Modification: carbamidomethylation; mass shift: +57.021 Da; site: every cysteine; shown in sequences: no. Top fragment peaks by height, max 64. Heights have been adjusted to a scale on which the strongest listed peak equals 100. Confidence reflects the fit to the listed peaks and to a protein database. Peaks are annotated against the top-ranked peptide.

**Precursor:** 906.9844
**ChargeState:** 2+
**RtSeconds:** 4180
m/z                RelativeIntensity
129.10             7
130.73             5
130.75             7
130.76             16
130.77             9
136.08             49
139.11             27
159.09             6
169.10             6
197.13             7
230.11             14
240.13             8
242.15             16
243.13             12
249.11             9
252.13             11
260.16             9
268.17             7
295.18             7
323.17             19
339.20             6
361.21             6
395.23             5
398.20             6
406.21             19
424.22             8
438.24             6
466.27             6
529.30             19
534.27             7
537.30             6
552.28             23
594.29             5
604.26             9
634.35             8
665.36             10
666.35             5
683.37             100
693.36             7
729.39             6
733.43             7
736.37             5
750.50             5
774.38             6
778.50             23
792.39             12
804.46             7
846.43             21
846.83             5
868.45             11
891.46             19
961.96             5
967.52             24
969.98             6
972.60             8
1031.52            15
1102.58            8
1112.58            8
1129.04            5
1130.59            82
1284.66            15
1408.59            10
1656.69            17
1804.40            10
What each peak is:
y2 +QL	260.16
y3 +T	361.21
y5 +PA	529.30
y7 +PG	683.37
y8 +Y	846.43
b2 +VP	197.13
b3 +A	268.17
b4 +A	339.20
b6 +PT	537.30
b7 +P	634.35
b8 +V	733.43
b9 +A	804.46
b10 +Y	967.52
b11 +Y	1130.59
b13 +PG	1284.66
y2-H2O	242.15
y2-NH3	243.13
y7-H2O	665.36
y7-NH3	666.35
b11-H2O	1112.58
int PA	169.10
int TQ	230.11
int PAA	240.13
int PGP	252.13
int PGPA	323.17
int PTPV	395.23
int PATQ	398.20
int PGPAT	424.22
int PAAPT	438.24
int PTPVA	466.27
int PGPATQ	552.28
int PVAYY	594.29
Y immonium	136.08
Proposed sequence: VPAAPTPVAYYPGPATQL 0.99
Modifications: none | Chemical formula: C86H129N19O24 | Intensity explained: 64% | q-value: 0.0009 | Observed mass: 1811.954 Da

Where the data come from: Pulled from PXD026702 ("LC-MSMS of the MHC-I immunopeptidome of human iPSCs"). The sample originates from Homo sapiens. These are peptides measured without any protease digest. The spectra were recorded on Q Exactive HF.